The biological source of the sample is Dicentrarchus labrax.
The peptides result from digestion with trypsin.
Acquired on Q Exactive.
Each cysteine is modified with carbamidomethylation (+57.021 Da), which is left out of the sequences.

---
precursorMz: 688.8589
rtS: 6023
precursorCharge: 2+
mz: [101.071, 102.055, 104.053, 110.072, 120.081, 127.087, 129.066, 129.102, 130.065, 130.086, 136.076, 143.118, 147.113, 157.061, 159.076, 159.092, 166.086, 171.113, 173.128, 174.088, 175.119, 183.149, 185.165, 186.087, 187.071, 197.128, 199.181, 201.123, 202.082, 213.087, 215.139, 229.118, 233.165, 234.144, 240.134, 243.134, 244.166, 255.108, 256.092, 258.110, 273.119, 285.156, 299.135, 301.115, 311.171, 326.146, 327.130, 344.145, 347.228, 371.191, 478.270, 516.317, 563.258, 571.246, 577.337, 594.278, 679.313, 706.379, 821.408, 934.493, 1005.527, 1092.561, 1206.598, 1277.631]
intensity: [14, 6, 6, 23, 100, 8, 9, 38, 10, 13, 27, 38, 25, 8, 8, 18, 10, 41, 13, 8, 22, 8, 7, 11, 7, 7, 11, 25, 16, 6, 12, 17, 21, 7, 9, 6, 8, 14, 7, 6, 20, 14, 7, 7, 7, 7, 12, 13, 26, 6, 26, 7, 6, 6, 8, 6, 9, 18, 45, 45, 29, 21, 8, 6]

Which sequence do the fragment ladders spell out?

Given a precursor m/z of 688.8589 and a charge of 2+, the neutral mass equals 1375.703 Da.

Starting from water plus a proton (19.018), the y series reads from the C-terminus:
y1 147.113: +128.095 = K
y3 347.228: +200.115 = possibly L/I + S, or T + V
y4 478.270: +131.042 = M
y5 577.337: +99.067 = V
y6 706.379: +129.042 = E
y7 821.408: +115.029 = D
y8 934.493: +113.085 = L/I
y9 1005.527: +71.034 = A
y10 1092.561: +87.034 = S
y11 1206.598: +114.037 = N
y12 1277.631: +71.033 = A
Step from the final y ion to the whole peptide (MH+): 99.08 = V

With a proton (1.007) as the starting point, the b ladder from the N-terminus reads:
b2 171.113: +170.106 = possibly A + V, or G + L/I
b3 285.156: +114.043 = N

So far the sequence reads VANSALDEVM{200.115}K, with masses in place of the unread parts. Any L could be I.

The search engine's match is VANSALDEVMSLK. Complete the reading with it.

- SL: calculated 200.116, observed 200.115
Calculated mass 1375.702 Da; observed 1375.703 Da.

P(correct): 99%
What each peak is: 102.055 imm(E), 104.053 imm(M), 129.102 y1-H2O, 130.086 y1-NH3, 143.118 a2, 147.113 y1, 171.113 b2, 255.108 internal ANS-H2O, 273.119 internal ANS, 285.156 b3, 344.145 internal DEV, 347.228 y3, 478.270 y4, 577.337 y5, 706.379 y6, 821.408 y7, 934.493 y8, 1005.527 y9, 1092.561 y10, 1206.598 y11, 1277.631 y12